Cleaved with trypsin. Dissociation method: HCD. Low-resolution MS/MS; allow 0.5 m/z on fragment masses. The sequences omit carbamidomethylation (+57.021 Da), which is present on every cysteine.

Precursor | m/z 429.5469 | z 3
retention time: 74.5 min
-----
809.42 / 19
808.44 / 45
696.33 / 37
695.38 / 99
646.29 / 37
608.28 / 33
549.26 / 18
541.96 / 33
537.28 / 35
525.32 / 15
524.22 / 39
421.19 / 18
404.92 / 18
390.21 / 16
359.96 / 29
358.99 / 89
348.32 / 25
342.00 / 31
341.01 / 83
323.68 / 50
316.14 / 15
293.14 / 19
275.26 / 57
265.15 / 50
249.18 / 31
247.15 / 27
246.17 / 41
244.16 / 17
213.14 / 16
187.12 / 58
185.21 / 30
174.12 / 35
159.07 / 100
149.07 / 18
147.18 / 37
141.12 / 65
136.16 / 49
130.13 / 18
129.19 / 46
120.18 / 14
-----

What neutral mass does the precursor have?
Subtract 1.00728 from the m/z and multiply the result by 3: 1285.619 Da.

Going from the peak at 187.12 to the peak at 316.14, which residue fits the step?
Here the gap is 129.02, a match for glutamate (E) with its residue mass of 129.04.

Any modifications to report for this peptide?
None to report.

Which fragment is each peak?
147.18  y1 +K
275.26  y2 +K
390.21  y3 +D
537.28  y4 +F
608.28  y5 +A
695.38  y6 +S
348.32  y6^2
808.44  y7 +L
404.92  y7^2
187.12  b2 +GE
316.14  b3 +E
159.07  a2
120.18  immonium F
136.16  immonium Y
696.33  y6+i
809.42  y7+i

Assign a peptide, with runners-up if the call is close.
GEEYLSAFDKK
ID confidence: 99%